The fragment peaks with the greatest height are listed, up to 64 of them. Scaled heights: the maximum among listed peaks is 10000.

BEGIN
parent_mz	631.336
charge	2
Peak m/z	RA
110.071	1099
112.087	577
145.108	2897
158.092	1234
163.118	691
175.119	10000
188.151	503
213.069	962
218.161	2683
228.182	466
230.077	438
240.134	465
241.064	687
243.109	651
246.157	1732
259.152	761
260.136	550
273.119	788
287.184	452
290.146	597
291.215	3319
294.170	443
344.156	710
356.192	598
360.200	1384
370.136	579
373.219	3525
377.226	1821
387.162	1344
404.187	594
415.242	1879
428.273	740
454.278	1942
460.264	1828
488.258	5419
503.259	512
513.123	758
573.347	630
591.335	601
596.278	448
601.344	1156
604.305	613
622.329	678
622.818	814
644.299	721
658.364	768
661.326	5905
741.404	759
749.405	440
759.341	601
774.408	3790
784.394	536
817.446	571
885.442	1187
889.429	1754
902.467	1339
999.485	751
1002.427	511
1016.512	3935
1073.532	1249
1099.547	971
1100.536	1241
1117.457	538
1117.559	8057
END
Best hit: (itraq4)-TNQIGTVNDR
Probability correct: 99%
Modifications: an iTRAQ 4-plex tag on the N-terminus
Calculated monoisotopic mass: 1260.6544 Da
Share of listed intensity explained: 59%
Bonds covered: 9 of 9
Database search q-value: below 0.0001
Taxon: Mus musculus
Residues the ladder does not order: none
Peak identities: y1 at 175.119; y2 at 290.146; y3 at 404.187; y4 at 503.259; y5 at 604.305; y6 at 661.326; y7 at 774.408; y8 at 902.467; y9 at 1016.512; b1 at 246.157; b2 at 360.200; b3 at 488.258; b4 at 601.344; b5 at 658.364; y1-NH3 at 158.092; y2-NH3 at 273.119; y3-NH3 at 387.162; y6-NH3 at 644.299; y8-NH3 at 885.442; y9-NH3 at 999.485; b6-H2O at 741.404; a1 at 218.161; a3 at 460.264; a4 at 573.347; p-H2O(2+) at 622.329; p-NH3(2+) at 622.818; int ND at 230.077; int NQ at 243.109; int NQI at 356.192; imm R-NH3 at 112.087; intact tag at 145.108

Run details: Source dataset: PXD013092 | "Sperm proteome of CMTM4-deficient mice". The sample material stems from Mus musculus. The sample: material: sperm; itraq mix: Cmtm4 knockout and wild type. For digestion, trypsin was used. Source instrument: Q Exactive.